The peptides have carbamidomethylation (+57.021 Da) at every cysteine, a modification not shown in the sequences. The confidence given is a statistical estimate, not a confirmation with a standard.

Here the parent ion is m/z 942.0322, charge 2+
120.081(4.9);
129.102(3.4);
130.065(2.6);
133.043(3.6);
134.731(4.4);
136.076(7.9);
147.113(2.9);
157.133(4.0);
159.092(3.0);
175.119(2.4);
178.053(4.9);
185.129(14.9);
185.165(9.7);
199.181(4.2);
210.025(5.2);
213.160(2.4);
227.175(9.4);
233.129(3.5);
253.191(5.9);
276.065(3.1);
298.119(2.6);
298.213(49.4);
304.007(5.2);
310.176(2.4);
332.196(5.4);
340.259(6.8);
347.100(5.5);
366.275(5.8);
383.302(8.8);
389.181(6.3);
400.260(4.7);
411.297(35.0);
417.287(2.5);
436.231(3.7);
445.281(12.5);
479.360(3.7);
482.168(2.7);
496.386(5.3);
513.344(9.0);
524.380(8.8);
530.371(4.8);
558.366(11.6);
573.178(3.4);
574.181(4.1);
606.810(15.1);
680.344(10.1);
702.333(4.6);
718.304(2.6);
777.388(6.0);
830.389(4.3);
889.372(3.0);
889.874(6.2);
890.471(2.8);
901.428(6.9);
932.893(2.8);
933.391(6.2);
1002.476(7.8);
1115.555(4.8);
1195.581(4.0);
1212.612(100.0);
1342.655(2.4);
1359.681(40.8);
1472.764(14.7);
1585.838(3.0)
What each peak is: y1 at 175.119, y3 at 436.231, y5 at 702.333, y6 at 830.389, y7 at 901.428, y8 at 1002.476, y9 at 1115.555, y10 at 1212.612, y10(2+) at 606.810, y11 at 1359.681, y11(2+) at 680.344, y12 at 1472.764, y13 at 1585.838, b2 at 185.129, b3 at 298.213, b4 at 411.297, b5 at 524.380, y10-NH3 at 1195.581, y11-NH3 at 1342.655, a2 at 157.133, a4 at 383.302, a5 at 496.386, int LL-CO at 199.181, int LL at 227.175, int LLL at 340.259, imm(F) at 120.081
First choice: ALLLLFPLTAQHENFR
Probability correct: 99%
Lower-ranked matches: none close
Mods: none; Chemical formula: C89H139N23O22; Calculated mass: 1882.0465 Da; Precursor error: +1.8 ppm; Backbone bonds with an ion: 12 of 15; Protein match: Ubiquitin carboxyl-terminal hydrolase isozyme L1 (UCHL1, P09936); Location: 48-63; Taxon: Homo sapiens; Observed mass: 1882.050 Da; Order not fixed by the main ion series: A1-L2, H12-E13, N14-F15

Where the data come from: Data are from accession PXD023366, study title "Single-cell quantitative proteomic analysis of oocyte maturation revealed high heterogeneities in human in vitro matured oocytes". The sample was taken from Homo sapiens. The sample: material: oocyte (single cell); time: germinal vesicle stage; treatment: none (immature). The protease here was trypsin. Data were collected with HCD fragmentation on Q Exactive HF.